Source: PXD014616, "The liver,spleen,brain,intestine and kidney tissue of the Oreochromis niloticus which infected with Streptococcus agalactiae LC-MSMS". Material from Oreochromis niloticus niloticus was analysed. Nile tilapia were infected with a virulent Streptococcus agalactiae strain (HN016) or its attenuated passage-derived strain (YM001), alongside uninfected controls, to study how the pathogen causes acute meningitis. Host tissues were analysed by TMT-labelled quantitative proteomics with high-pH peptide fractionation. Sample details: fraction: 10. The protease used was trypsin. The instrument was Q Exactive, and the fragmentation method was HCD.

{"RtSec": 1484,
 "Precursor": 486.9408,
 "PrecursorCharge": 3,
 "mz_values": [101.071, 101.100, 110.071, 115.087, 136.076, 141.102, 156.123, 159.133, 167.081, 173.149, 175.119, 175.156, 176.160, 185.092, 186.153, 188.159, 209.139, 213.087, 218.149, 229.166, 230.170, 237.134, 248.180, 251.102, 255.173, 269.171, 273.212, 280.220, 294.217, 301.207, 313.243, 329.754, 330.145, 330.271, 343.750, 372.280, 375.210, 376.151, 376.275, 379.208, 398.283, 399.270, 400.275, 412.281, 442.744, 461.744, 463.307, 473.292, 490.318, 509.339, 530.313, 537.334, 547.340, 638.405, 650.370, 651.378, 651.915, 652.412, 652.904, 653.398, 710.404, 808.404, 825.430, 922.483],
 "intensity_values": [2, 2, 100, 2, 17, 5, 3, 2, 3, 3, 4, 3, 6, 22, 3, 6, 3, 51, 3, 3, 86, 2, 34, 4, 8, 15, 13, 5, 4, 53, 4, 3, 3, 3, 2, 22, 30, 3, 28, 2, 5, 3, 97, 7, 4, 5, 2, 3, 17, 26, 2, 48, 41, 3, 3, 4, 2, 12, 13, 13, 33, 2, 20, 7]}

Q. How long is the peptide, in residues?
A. Length: 9 residues.

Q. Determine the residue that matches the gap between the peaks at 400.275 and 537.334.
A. The spacing comes out at 137.059. That corresponds to histidine (H), residue mass 137.059.

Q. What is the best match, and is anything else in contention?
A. [TMT6plex]-AVHPDYGNK[TMT6plex] (99%)

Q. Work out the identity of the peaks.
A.
- 110.07: H immonium
- 136.08: Y immonium
- 185.09: int(PD-CO)
- 209.14: int(VH-CO)
- 213.09: int(PD)
- 230.17: cleaved tag
- 237.13: int(VH)
- 269.17: b(3)++
- 273.21: a(1)
- 301.21: b(1)
- 372.28: a(2)
- 375.21: b(5)++
- 376.15: int(PDY)
- 376.28: y(1)
- 400.28: b(2)
- 461.74: y(6)++
- 473.29: y(2)-NH3
- 490.32: y(2)
- 509.34: a(3)
- 530.31: y(3)-NH3
- 537.33: b(3)
- 547.34: y(3)
- 710.40: y(4)
- 808.40: y(5)-NH3
- 825.43: y(5)
- 922.48: y(6)

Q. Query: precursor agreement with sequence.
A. Calc. m/z 486.9417, error -1.8 ppm.

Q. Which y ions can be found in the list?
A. y1, y2, y3, y4, y5 and y6.